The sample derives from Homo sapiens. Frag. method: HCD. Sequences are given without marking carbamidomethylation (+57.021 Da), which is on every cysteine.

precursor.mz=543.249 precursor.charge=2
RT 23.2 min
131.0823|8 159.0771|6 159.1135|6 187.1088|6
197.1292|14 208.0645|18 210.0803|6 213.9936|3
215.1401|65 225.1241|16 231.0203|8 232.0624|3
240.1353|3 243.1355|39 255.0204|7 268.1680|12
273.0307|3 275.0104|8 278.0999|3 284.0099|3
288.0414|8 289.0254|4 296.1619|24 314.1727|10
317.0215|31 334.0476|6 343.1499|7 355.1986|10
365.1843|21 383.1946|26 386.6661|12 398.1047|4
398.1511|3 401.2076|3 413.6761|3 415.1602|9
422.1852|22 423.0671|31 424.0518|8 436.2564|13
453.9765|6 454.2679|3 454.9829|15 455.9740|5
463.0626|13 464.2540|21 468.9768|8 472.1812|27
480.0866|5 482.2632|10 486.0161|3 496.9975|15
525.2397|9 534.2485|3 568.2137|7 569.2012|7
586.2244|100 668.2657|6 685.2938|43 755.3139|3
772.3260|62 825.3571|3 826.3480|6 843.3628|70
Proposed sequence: ELASVNGHSGD
Probability correct: 99%
Modified residues: none; Backbone bonds with an ion: 7 of 10; Order not shown by the fragments: E1-L2, S9-D11
Ions assigned:
| m/z | ion |
|---|---|
| 131.08 | internal-AS-CO |
| 159.08 | internal-AS |
| 159.11 | internal-SV-CO |
| 187.11 | internal-SV |
| 215.14 | a2 |
| 225.12 | b2-H2O |
| 243.14 | b2 |
| 278.10 | y3 |
| 296.16 | b3-H2O |
| 314.17 | b3 |
| 343.15 | y7^2 |
| 383.19 | b4-H2O |
| 386.67 | y8^2 |
| 401.21 | b4 |
| 413.68 | y9-NH3^2 |
| 415.16 | y4 |
| 422.19 | y9^2 |
| 472.18 | y5 |
| 482.26 | b5-H2O |
| 534.25 | p-H2O^2 |
| 568.21 | y6-H2O |
| 569.20 | y6-NH3 |
| 586.22 | y6 |
| 668.27 | y7-NH3 |
| 685.29 | y7 |
| 772.33 | y8 |
| 825.36 | y9-H2O |
| 843.36 | y9 |